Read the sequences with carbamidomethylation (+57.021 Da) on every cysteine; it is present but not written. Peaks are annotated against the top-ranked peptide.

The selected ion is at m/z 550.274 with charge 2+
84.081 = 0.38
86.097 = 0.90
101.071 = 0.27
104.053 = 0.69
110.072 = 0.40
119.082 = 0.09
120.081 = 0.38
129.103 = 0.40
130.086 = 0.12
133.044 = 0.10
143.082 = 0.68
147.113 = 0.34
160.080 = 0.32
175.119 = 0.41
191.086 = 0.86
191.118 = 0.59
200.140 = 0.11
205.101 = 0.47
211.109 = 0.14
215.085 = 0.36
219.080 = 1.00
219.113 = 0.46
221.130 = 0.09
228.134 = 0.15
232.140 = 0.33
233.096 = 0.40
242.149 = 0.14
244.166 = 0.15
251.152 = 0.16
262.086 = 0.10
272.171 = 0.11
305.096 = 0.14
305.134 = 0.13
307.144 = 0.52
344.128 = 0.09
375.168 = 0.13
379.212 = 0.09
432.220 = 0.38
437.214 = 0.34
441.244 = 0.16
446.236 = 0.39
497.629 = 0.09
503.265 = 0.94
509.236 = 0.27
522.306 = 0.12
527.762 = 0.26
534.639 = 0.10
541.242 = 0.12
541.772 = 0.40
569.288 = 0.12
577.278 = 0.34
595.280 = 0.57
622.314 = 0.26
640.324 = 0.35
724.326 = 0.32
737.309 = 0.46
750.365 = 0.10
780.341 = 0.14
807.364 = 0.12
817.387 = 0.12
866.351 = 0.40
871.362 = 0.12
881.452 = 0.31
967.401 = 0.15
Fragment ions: y1 +K at 147.113 | y2 +C at 307.144 | y4 +PV at 503.265 | y5 +H at 640.324 | b2 +SM at 219.080 | y1-H2O at 129.103 | y1-NH3 at 130.086 | a2 at 191.086 | internal LQH at 379.212 | immonium K-NH3 at 84.081 | immonium L/I at 86.097 | immonium Q at 101.071 | immonium M at 104.053 | immonium H at 110.072 | immonium C(cam) at 133.044
Sequence: SMLQHPVCK
Estimated probability: 0.99
Mods: only the fixed ones
Molecular formula: C46H78N14O13S2
Backbone bonds with an ion: 5 of 8

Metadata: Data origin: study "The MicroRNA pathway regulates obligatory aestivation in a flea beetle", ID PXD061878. This one is from Psylliodes chrysocephalus. Sample details: material: whole body, adult females (pool of 4). The proteins were cleaved with trypsin. Spectra were recorded on Q Exactive using HCD fragmentation.